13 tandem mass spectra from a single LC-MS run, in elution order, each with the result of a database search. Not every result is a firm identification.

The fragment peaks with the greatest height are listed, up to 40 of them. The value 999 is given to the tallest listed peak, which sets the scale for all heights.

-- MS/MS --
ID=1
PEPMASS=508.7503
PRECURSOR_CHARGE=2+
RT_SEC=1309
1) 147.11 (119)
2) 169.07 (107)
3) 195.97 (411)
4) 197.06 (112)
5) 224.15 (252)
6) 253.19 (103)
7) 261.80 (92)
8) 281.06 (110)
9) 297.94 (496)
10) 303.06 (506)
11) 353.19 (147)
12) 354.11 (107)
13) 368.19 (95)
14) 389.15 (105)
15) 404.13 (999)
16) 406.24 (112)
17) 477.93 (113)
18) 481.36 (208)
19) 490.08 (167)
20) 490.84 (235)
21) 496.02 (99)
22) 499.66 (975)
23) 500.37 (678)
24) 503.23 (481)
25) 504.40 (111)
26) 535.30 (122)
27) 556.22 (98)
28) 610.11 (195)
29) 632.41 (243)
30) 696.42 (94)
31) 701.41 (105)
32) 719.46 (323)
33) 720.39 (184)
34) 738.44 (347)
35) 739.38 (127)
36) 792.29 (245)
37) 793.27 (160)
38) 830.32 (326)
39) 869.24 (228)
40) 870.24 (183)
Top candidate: GQ[Ammonia-loss]ESEVTGVK (likely, 75%) or something unlisted (unlikely, 25%)
Ions assigned: 147.11 [y(1)]; 169.07 [b(2)]; 281.06 [b(3)-NH3]; 297.94 [b(3)]; 303.06 [y(3)]; 368.19 [b(4)-NH3]; 404.13 [y(4)]; 496.02 [b(5)-H2O]; 499.66 [precursor-H2O²⁺]; 503.23 [y(5)]; 504.40 [y(5) iso1]; 632.41 [y(6)]; 719.46 [y(7)]; 720.39 [y(7) iso1]

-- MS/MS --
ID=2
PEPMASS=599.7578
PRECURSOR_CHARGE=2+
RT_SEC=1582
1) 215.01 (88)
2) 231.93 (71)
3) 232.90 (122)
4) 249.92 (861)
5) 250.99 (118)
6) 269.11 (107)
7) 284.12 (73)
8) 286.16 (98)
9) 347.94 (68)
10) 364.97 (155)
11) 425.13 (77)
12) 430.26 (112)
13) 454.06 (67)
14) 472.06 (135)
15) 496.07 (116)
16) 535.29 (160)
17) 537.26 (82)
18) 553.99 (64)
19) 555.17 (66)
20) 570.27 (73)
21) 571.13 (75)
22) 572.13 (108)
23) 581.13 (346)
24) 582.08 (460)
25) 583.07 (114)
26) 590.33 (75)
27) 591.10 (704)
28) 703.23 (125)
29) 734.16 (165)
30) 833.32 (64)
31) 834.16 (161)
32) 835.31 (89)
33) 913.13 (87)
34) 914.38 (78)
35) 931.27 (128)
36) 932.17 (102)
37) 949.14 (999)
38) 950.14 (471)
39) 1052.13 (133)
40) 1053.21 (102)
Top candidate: ERTGAGMMDCK (confident, 99%)
Mods: none | Calculated mass: 1197.4940 Da | Backbone bonds with an ion: 6 of 10 | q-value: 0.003
Ions assigned: 231.93 [y(2)-H2O]; 232.90 [y(2)-NH3]; 249.92 [y(2)]; 269.11 [b(2)-NH3]; 347.94 [y(3)-NH3]; 364.97 [y(3)]; 496.07 [y(4)]; 535.29 [y(10)²⁺]; 553.99 [b(6)-H2O]; 555.17 [b(6)-NH3]; 572.13 [b(6)]; 703.23 [b(7)]; 834.16 [b(8)]; 835.31 [b(8) iso1]; 913.13 [y(9)]; 931.27 [b(9)-H2O]; 949.14 [b(9)]; 950.14 [b(9) iso1]

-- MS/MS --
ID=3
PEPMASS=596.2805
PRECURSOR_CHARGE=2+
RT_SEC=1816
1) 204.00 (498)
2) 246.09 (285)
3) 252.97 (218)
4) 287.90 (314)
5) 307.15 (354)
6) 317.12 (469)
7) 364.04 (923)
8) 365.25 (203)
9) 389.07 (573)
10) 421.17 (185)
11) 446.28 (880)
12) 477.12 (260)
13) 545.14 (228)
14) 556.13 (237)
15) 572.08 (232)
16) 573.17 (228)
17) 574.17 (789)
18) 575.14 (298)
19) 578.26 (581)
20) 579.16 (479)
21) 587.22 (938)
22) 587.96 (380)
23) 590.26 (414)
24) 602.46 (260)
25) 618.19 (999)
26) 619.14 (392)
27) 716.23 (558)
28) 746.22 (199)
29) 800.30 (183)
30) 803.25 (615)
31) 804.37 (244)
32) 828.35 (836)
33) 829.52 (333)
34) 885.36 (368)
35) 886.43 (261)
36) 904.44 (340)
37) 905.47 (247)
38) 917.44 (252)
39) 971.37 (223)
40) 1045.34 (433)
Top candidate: N[Deamidated]GDTSNGVELGK (probable, 95%)
Mods: deamidation on N1 | Calculated mass: 1190.5415 Da | Backbone bonds with an ion: 9 of 11 | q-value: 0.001
Ions assigned: 204.00 [y(2)]; 287.90 [b(3)]; 317.12 [y(3)]; 389.07 [b(4)]; 446.28 [y(4)]; 545.14 [y(5)]; 572.08 [b(6)-H2O]; 587.22 [precursor-H2O²⁺]; 590.26 [b(6)]; 602.46 [y(6)]; 716.23 [y(7)]; 746.22 [b(8)]; 803.25 [y(8)]; 804.37 [y(8) iso1]; 904.44 [y(9)]; 905.47 [y(9) iso1]; 971.37 [b(10)-NH3]; 1045.34 [b(11)]

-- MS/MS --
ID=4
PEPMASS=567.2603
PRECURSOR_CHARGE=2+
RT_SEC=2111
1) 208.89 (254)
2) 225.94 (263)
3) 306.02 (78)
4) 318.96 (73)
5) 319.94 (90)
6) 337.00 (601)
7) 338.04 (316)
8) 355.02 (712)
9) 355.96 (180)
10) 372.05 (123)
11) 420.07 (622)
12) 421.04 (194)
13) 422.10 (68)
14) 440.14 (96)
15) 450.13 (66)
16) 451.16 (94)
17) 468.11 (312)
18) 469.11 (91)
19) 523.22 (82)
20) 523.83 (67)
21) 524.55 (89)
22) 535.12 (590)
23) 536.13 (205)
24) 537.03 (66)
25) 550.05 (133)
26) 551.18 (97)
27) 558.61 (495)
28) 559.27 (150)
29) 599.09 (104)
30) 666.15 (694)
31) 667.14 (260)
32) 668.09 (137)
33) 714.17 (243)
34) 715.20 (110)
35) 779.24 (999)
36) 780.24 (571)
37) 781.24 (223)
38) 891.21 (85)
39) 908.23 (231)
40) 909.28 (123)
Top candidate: N[Ammonia-loss]KELMDNMR (likely, 70%) or something unlisted (unlikely, 30%)
Ions assigned: 208.89 [b(2)-NH3]; 225.94 [b(2)]; 306.02 [y(2)]; 337.00 [b(3)-H2O]; 355.02 [b(3)]; 355.96 [b(3) iso1]; 420.07 [y(3)]; 421.04 [y(3) iso1]; 440.14 [a(4)]; 450.13 [b(4)-H2O]; 451.16 [b(4)-NH3]; 468.11 [b(4)]; 469.11 [b(4) iso1]; 535.12 [y(4)]; 536.13 [y(4) iso1]; 558.61 [precursor-H2O²⁺]; 599.09 [b(5)]; 666.15 [y(5)]; 667.14 [y(5) iso1]; 714.17 [b(6)]; 715.20 [b(6) iso1]; 779.24 [y(6)]; 780.24 [y(6) iso1]; 891.21 [y(7)-NH3]; 908.23 [y(7)]; 909.28 [y(7) iso1]

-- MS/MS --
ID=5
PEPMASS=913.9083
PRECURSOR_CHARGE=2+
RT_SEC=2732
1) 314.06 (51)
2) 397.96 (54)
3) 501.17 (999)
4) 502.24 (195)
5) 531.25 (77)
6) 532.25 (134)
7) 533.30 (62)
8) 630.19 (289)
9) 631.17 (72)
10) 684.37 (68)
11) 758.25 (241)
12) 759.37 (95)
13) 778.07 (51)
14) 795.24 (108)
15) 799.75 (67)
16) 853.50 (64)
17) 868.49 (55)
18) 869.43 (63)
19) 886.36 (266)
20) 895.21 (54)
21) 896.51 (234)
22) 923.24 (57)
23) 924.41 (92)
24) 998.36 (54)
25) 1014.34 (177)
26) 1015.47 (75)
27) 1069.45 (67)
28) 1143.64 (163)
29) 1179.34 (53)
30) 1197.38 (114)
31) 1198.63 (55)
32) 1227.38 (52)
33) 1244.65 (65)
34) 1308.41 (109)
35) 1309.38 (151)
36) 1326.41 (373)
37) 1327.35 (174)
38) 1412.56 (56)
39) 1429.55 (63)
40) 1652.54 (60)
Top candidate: NNWGQ[Ammonia-loss]TEQQQEPSAAR (unlikely, 25%) or N[Ammonia-loss]NWGQTEQQQEPSAAR (unlikely, 20%) or NN[Ammonia-loss]WGQTEQQQEPSAAR (unlikely, 20%) or something unlisted (unlikely, 35%)
Ions assigned (best match): 397.96 [b(3)-NH3]; 501.17 [y(5)]; 502.24 [y(5) iso1]; 630.19 [y(6)]; 631.17 [y(6) iso1]; 684.37 [b(6)]; 758.25 [y(7)]; 759.37 [y(7) iso1]; 795.24 [b(7)-H2O]; 799.75 [y(14)²⁺]; 869.43 [y(8)-NH3]; 886.36 [y(8)]; 923.24 [b(8)-H2O]; 1014.34 [y(9)]; 1015.47 [y(9) iso1]; 1069.45 [b(9)]; 1179.34 [b(10)-H2O]; 1197.38 [b(10)]; 1227.38 [y(11)-NH3]; 1244.65 [y(11)]; 1308.41 [b(11)-H2O]; 1309.38 [b(11)-NH3]; 1326.41 [b(11)]; 1327.35 [b(11) iso1]; 1412.56 [y(13)]; 1652.54 [b(15)]

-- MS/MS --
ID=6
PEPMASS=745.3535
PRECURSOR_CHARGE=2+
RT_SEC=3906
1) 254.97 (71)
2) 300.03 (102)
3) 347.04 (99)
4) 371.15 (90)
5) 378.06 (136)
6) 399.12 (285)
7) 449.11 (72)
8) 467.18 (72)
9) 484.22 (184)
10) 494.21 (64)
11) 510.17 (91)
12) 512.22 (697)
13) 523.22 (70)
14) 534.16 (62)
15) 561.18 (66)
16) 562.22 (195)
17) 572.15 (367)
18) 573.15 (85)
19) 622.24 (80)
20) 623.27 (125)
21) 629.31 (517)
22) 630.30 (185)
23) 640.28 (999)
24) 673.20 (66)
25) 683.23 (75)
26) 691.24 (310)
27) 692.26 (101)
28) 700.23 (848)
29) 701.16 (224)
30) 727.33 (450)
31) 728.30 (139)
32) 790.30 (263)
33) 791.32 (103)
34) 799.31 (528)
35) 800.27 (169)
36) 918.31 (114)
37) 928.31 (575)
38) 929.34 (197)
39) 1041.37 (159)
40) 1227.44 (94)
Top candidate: VYDALEVQNGN[Ammonia-loss]ER (possible, 40%) or VYDALEVQN[Ammonia-loss]GNER (unlikely, 30%) or something unlisted (unlikely, 30%)
Ions assigned (best match): 378.06 [b(3)]; 449.11 [b(4)]; 512.22 [y(9)-H2O²⁺]; 534.16 [a(5)]; 562.22 [b(5)]; 572.15 [y(5)]; 573.15 [y(5) iso1]; 673.20 [b(6)-H2O]; 683.23 [y(6)-NH3]; 691.24 [b(6)]; 692.26 [b(6) iso1]; 700.23 [y(6)]; 701.16 [y(6) iso1]; 790.30 [b(7)]; 791.32 [b(7) iso1]; 799.31 [y(7)]; 800.27 [y(7) iso1]; 918.31 [b(8)]; 928.31 [y(8)]; 929.34 [y(8) iso1]; 1041.37 [y(9)]; 1227.44 [y(11)]

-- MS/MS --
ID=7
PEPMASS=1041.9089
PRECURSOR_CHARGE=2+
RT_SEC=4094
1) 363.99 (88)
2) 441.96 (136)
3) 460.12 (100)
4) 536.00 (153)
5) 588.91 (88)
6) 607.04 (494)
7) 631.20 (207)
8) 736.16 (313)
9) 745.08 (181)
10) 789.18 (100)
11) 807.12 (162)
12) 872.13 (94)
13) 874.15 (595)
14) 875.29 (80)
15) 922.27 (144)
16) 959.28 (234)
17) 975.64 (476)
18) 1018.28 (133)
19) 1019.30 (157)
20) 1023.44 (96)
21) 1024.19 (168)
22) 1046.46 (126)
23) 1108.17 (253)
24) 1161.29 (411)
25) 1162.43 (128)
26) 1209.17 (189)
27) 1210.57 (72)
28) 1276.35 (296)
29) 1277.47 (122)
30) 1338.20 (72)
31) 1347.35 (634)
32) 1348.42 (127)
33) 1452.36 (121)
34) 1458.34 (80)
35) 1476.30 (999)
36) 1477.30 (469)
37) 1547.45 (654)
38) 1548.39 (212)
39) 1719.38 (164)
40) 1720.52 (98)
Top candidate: [Delta:H(2)C(2)]-RDDFANETADDAEAGDSEE (probable, 85%) or something unlisted (unlikely, 15%)
Mods: an acetaldehyde adduct on the N-terminus | Calculated mass: 2081.7934 Da | Backbone bonds with an ion: 10 of 18 | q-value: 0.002
Ions assigned: 363.99 [y(3)]; 536.00 [y(5)]; 607.04 [y(6)]; 631.20 [b(5)]; 736.16 [y(7)]; 745.08 [b(6)]; 789.18 [y(8)-H2O]; 807.12 [y(8)]; 874.15 [b(7)]; 875.29 [b(7) iso1]; 922.27 [y(9)]; 1018.28 [a(9)]; 1108.17 [y(11)]; 1161.29 [b(10)]; 1162.43 [b(10) iso1]; 1209.17 [y(12)]; 1276.35 [b(11)]; 1277.47 [b(11) iso1]; 1338.20 [y(13)]; 1347.35 [b(12)]; 1348.42 [b(12) iso1]; 1452.36 [y(14)]; 1458.34 [b(13)-H2O]; 1476.30 [b(13)]; 1477.30 [b(13) iso1]; 1547.45 [b(14)]; 1548.39 [b(14) iso1]; 1719.38 [b(16)]; 1720.52 [b(16) iso1]

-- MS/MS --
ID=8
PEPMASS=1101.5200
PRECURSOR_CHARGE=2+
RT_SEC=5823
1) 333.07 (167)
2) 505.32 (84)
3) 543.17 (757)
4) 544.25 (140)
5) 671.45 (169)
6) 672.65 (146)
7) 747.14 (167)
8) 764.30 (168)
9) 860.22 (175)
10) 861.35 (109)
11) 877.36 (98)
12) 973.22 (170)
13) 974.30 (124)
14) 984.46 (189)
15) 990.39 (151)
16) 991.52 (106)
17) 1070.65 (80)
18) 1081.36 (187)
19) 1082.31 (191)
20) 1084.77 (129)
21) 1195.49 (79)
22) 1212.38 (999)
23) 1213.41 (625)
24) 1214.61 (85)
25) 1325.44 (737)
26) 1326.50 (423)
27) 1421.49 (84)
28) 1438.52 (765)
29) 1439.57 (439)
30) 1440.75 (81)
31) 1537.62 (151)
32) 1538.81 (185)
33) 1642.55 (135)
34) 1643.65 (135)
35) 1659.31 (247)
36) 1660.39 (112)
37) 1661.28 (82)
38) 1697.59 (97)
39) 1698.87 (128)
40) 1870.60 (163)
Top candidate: FDGNAC[Carbamidomethyl]VLLNNN[Ammonia-loss]SEQPIGTR (unlikely, 30%) or FDGNAC[Carbamidomethyl]VLLN[Ammonia-loss]NNSEQPIGTR (unlikely, 5%) or something unlisted (likely, 65%)
Ions assigned (best match): 333.07 [y(3)]; 505.32 [b(5)]; 543.17 [y(5)]; 544.25 [y(5) iso1]; 671.45 [y(6)]; 747.14 [b(7)-NH3]; 764.30 [b(7)]; 860.22 [b(8)-NH3]; 861.35 [b(8)-NH3 iso1]; 877.36 [b(8)]; 973.22 [b(9)-NH3]; 974.30 [b(9)-NH3 iso1]; 984.46 [y(9)]; 990.39 [b(9)]; 991.52 [b(9) iso1]; 1081.36 [y(10)-NH3]; 1195.49 [y(11)-NH3]; 1212.38 [y(11)]; 1213.41 [y(11) iso1]; 1325.44 [y(12)]; 1326.50 [y(12) iso1]; 1421.49 [y(13)-NH3]; 1438.52 [y(13)]; 1439.57 [y(13) iso1]; 1537.62 [y(14)]; 1642.55 [b(15)-NH3]; 1643.65 [b(15)-NH3 iso1]; 1697.59 [y(15)]

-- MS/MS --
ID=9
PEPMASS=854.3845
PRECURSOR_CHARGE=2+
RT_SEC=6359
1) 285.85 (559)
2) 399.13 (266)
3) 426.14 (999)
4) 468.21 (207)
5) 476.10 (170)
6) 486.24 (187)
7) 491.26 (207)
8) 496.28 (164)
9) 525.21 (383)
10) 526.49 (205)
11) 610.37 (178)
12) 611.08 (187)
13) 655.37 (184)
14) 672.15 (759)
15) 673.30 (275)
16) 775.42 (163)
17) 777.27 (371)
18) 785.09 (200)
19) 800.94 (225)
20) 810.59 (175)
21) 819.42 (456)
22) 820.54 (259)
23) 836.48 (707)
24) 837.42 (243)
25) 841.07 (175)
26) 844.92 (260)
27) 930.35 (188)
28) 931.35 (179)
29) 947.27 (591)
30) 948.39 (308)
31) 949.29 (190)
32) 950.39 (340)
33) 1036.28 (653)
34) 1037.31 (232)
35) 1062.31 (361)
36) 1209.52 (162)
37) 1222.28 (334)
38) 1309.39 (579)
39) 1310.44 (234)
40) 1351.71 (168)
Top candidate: [Formyl]-DAALSC[Carbamidomethyl]DQFFVNHR (probable, 85%) or something unlisted (unlikely, 15%)
Mods: formylation on the N-terminus and carbamidomethylation on C6 | Calculated mass: 1706.7471 Da | Backbone bonds with an ion: 9 of 13 | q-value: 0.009
Ions assigned: 285.85 [b(3)]; 399.13 [b(4)]; 426.14 [y(3)]; 468.21 [b(5)-H2O]; 486.24 [b(5)]; 525.21 [y(4)]; 655.37 [y(10)²⁺]; 672.15 [y(5)]; 673.30 [y(5) iso1]; 819.42 [y(6)]; 820.54 [y(6) iso1]; 930.35 [y(7)-NH3]; 947.27 [y(7)]; 948.39 [y(7) iso1]; 1036.28 [b(9)]; 1037.31 [b(9) iso1]; 1062.31 [y(8)]; 1222.28 [y(9)]; 1309.39 [y(10)]; 1310.44 [y(10) iso1]

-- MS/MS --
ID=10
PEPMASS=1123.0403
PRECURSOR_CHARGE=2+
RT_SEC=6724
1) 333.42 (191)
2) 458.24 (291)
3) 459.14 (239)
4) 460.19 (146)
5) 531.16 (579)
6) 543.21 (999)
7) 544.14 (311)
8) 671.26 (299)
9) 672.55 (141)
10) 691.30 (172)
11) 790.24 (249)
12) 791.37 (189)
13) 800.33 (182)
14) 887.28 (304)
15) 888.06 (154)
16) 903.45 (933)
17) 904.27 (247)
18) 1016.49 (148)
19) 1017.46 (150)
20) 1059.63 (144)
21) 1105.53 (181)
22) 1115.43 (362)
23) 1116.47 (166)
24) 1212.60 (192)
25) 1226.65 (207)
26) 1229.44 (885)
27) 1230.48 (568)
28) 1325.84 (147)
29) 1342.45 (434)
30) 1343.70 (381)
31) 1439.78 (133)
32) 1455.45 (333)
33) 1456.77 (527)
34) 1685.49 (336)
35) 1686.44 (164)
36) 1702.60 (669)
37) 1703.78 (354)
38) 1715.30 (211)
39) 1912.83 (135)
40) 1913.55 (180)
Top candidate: [Delta:H(2)C(2)]-FDGNAC[Carbamidomethyl]VLLNNNSEQPIGTR (probable, 90%)
Mods: an acetaldehyde adduct on the N-terminus and carbamidomethylation on C6 | Calculated mass: 2244.0593 Da | Backbone bonds with an ion: 11 of 19 | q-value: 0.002
Ions assigned: 531.16 [b(5)]; 543.21 [y(5)]; 544.14 [y(5) iso1]; 671.26 [y(6)]; 691.30 [b(6)]; 790.24 [b(7)]; 800.33 [y(7)]; 887.28 [y(8)]; 903.45 [b(8)]; 904.27 [b(8) iso1]; 1016.49 [b(9)]; 1115.43 [y(10)]; 1116.47 [y(10) iso1]; 1229.44 [y(11)]; 1230.48 [y(11) iso1]; 1342.45 [y(12)]; 1702.60 [b(15)]; 1703.78 [b(15) iso1]; 1912.83 [b(17)]

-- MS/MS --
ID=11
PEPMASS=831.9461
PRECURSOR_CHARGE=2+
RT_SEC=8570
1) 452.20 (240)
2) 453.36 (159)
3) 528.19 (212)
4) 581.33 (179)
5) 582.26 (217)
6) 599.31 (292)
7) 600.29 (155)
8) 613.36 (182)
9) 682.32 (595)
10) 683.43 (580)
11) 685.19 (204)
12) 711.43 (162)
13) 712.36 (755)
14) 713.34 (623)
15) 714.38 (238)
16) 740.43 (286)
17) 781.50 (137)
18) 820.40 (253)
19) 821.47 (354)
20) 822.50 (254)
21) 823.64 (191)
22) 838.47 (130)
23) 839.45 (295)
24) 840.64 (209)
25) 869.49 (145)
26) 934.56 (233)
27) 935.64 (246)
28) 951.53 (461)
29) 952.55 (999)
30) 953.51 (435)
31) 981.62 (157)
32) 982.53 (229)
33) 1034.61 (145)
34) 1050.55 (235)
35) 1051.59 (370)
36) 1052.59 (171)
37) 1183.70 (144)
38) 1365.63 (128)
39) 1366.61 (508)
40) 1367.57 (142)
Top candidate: ALLN[Ammonia-loss]SMVIGVTEGFTK (likely, 70%) or something unlisted (unlikely, 30%)
Ions assigned: 452.20 [y(4)]; 581.33 [y(5)]; 582.26 [y(11)-H2O²⁺]; 613.36 [b(6)]; 682.32 [y(6)]; 712.36 [b(7)]; 781.50 [y(7)]; 820.40 [y(8)-H2O]; 838.47 [y(8)]; 934.56 [y(9)-NH3]; 951.53 [y(9)]; 981.62 [b(10)]; 1050.55 [y(10)]; 1365.63 [y(13)]

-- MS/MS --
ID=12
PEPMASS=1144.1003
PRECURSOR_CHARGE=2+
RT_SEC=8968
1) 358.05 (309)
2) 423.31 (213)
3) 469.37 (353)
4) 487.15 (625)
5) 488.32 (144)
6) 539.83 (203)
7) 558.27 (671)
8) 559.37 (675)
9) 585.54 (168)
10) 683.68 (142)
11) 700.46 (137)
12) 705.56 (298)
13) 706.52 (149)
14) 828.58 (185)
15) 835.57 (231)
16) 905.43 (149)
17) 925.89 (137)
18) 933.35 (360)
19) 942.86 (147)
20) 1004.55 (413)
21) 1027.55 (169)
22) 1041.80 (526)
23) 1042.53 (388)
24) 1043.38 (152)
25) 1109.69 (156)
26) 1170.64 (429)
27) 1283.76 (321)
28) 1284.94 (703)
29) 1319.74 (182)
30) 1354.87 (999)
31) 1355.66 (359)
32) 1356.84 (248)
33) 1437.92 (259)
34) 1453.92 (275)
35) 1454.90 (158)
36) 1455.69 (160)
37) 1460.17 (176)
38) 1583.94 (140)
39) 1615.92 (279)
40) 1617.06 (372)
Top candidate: [Formyl]-SELEAFEVALENVRPTVEVK (probable, 90%)
Mods: formylation on the N-terminus | Calculated mass: 2286.1743 Da | Backbone bonds with an ion: 11 of 19 | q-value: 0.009
Ions assigned: 358.05 [b(3)]; 469.37 [b(4)-H2O]; 487.15 [b(4)]; 488.32 [b(4) iso1]; 558.27 [b(5)]; 705.56 [b(6)]; 706.52 [b(6) iso1]; 828.58 [y(7)]; 905.43 [a(8)]; 933.35 [b(8)]; 1004.55 [b(9)]; 1041.80 [y(9)]; 1170.64 [y(10)]; 1283.76 [y(11)]; 1354.87 [y(12)]; 1453.92 [y(13)]; 1454.90 [y(13) iso1]; 1615.92 [b(14)]

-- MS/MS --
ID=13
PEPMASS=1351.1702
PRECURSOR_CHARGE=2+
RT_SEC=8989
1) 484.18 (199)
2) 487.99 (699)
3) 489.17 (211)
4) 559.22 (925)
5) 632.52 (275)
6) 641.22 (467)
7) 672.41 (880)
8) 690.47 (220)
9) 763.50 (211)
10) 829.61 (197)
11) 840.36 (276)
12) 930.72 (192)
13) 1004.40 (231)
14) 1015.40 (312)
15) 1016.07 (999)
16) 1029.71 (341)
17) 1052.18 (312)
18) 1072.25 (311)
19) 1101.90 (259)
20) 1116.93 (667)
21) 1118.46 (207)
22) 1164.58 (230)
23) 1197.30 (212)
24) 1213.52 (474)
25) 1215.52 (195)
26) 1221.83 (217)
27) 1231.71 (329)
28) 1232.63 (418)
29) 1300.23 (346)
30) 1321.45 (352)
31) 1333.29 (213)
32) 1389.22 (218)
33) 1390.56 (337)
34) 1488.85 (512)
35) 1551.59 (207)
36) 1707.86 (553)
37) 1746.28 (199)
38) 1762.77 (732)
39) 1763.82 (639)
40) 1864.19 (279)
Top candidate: EN[Ammonia-loss]NFALPAVNC[Carbamidomethyl]VGTDSINAVLETAAK (unlikely, 20%) or ENN[Ammonia-loss]FALPAVNC[Carbamidomethyl]VGTDSINAVLETAAK (unlikely, 20%) or something unlisted (possible, 60%)
Ions assigned (best match): 487.99 [b(4)]; 489.17 [b(4) iso1]; 559.22 [b(5)]; 632.52 [y(6)]; 672.41 [b(6)]; 840.36 [b(8)]; 1015.40 [y(20)²⁺]; 1029.71 [y(10)]; 1072.25 [y(21)²⁺]; 1116.93 [y(11)]; 1213.52 [b(11)]; 1231.71 [y(12)]; 1488.85 [y(15)]; 1762.77 [y(17)]; 1763.82 [y(17) iso1]

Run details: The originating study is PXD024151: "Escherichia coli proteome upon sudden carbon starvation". In terms of species, the sample is from Escherichia coli. Proteins were proteolysed with trypsin. MS/MS on LTQ Orbitrap Elite, fragmentation by CID. Fragments were measured at unit resolution, so match them within 0.5 m/z.